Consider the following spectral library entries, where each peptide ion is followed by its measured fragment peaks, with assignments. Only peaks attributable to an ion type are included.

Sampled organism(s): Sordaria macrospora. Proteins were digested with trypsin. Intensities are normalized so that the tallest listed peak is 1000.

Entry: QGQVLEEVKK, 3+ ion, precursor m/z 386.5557
84.0446 / 318 immonium E-H2O
84.0810 / 302 immonium K-NH3
86.0966 / 1000 immonium L/I
101.0711 / 143 a1
102.0552 / 196 immonium E
129.1023 / 492 y1-H2O
130.0864 / 108 y1-NH3
147.1125 / 107 y1
169.0603 / 111 b2-NH3
186.0874 / 91 b2
215.1396 / 59 internal LE-CO
228.1702 / 73 internal VK
243.1332 / 89 internal LE
275.2071 / 158 y2
296.1370 / 90 b3-H2O
297.1193 / 414 b3-NH3
307.6800 / 73 y5-H2O^2+
314.1454 / 104 b3
372.1757 / 54 internal LEE
374.2762 / 114 y3
395.2044 / 319 b4-H2O
413.2122 / 54 b4
485.3022 / 55 y4-H2O
503.3208 / 213 y4
508.2849 / 65 b5-H2O
614.3505 / 60 y5-H2O
632.3603 / 386 y5
745.4445 / 153 y6
Reliability: near certain

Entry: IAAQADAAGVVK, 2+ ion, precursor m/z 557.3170
86.0969 / 841 immonium L/I
101.0711 / 136 immonium Q
115.0868 / 50 internal AA-CO
129.1021 / 35 y1-H2O
130.0861 / 35 y1-NH3
143.0815 / 105 internal AA
147.1128 / 104 y1
157.1337 / 595 a2
185.1283 / 929 b2
200.1030 / 366 internal AQ
246.1804 / 158 y2
256.1660 / 152 b3
271.1404 / 131 internal AAQ
315.1280 / 55 internal QAD
342.1767 / 60 internal AAQA
402.2702 / 148 y4
420.7321 / 122 y9-H2O^2+
473.3087 / 161 y5
544.3452 / 265 y6
659.3724 / 432 y7
730.4087 / 1000 y8
840.4584 / 29 y9-H2O
841.4421 / 250 y9-NH3
858.4727 / 212 y9
912.4695 / 27 y10-NH3
929.5030 / 467 y10
1000.5413 / 261 y11
Reliability: near certain

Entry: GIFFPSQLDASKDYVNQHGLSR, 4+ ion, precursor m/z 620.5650
175.1193 / 101 y1
185.0927 / 183 internal PS
216.0981 / 212 internal SQ
216.1349 / 104 internal SK
262.1514 / 66 y2
267.1498 / 1000 internal FF-CO
295.1415 / 420 internal FF
313.1515 / 309 internal PSQ
318.1810 / 680 b3
375.2328 / 62 y3
406.2084 / 73 y7^2+
426.2359 / 101 internal PSQL
432.2578 / 639 y4
541.2618 / 149 internal PSQLD
569.3167 / 592 y5
697.3778 / 181 y6
811.4175 / 796 y7
907.4423 / 142 y16-NH3^2+
910.4789 / 315 y8
1008.0072 / 89 y18^2+
1073.5432 / 672 y9
1188.5704 / 435 y10
1316.6667 / 65 y11
1403.6991 / 152 y12
1474.7441 / 192 y13
1589.7660 / 301 y14
1702.8333 / 348 y15
1917.9391 / 879 y17
2014.9824 / 979 y18
Reliability: near certain

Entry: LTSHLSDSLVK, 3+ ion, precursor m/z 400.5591
84.0797 / 97 immonium K-NH3
86.0969 / 1000 immonium L/I
110.0714 / 183 immonium H
129.1021 / 130 y1-H2O
130.0862 / 135 y1-NH3
147.1129 / 247 y1
187.1438 / 79 a2
197.1033 / 35 internal SH-CO
215.1389 / 32 b2
223.1549 / 42 internal HL-CO
225.0979 / 145 internal SH
246.1807 / 101 y2
251.1503 / 91 internal HL
308.1342 / 83 internal TSH-H2O
326.1450 / 122 internal TSH
338.1825 / 52 internal SHL
403.1808 / 28 internal LSDS
439.2296 / 71 b4
446.2958 / 97 y4
449.7530 / 230 y8^2+
493.2718 / 79 y9^2+
543.7947 / 101 y10^2+
561.3231 / 48 y5
648.3573 / 312 y6
761.4417 / 288 y7
823.3928 / 96 b8-H2O
841.4050 / 65 b8
898.4916 / 50 y8
Reliability: near certain